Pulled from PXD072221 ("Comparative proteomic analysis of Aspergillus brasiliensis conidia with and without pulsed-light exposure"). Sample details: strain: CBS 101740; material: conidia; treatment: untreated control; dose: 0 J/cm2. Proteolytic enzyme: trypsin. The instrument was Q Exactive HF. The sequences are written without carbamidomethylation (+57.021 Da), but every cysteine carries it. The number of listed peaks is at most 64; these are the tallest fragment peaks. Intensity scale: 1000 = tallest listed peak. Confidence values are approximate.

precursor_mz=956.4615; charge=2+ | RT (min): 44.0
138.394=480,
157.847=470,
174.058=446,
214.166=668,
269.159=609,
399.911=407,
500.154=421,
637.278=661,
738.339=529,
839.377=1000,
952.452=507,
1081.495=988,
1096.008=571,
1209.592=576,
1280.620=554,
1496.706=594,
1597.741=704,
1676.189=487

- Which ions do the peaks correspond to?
  y6 at 637.278, y7 at 738.339, y8 at 839.377, y9 at 952.452, y10 at 1081.495, y11 at 1209.592, y12 at 1280.620, y14 at 1496.706, y15 at 1597.741

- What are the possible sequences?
  AGSVTDTAKEITTGGMNMK
Confidence: 99%